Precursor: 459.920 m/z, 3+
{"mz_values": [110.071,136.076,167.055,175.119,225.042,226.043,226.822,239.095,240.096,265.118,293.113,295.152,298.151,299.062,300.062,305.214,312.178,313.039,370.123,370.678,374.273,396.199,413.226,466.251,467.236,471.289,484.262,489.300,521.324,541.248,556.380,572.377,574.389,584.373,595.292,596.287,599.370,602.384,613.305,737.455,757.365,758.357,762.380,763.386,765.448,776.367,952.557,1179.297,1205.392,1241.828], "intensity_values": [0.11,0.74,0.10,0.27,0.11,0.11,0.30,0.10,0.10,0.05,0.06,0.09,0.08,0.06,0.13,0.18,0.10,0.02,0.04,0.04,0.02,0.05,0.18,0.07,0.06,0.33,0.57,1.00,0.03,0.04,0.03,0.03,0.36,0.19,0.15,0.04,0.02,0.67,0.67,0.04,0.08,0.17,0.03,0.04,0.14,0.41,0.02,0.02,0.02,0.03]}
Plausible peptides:
* (tmtpro)-PSLYEATHR [99%]
PTMs: a TMTpro tag on the N-terminus | Chemical formula: C55[13C]7H97N15[15N]2O18 | Calculated mass: 1376.7373 Da | Share of listed intensity explained: 81% | Backbone bonds with an ion: 7 of 8 | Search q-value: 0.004 | Protein match: Diaminopimelate decarboxylase (lysA, Q6MM66) | Position in protein: 315-323 | Observed mass: 1376.738 Da
What each peak is:
y(1) +R: 175.12
y(2) +H: 312.18
y(3) +T: 413.23
y(4) +A: 484.26
y(5) +E: 613.31
y(6) +Y: 776.37
b(2) +(tmtpro)-PS: 489.30
b(3) +L: 602.38
b(4) +Y: 765.45
y(2)-NH3: 295.15
y(3)-NH3: 396.20
y(4)-H2O: 466.25
y(4)-NH3: 467.24
y(5)-H2O: 595.29
y(5)-H2O²⁺: 298.15
y(6)-H2O: 758.36
b(2)-H2O: 471.29
b(3)-H2O: 584.37
a(1): 374.27
a(3): 574.39
a(4): 737.46
internal YE-CO: 265.12
internal YE: 293.11
imm. H: 110.07
imm. Y: 136.08
whole tag: 305.21

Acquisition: Proteolytic enzyme: trypsin. The measurements were made on Orbitrap Fusion Lumos.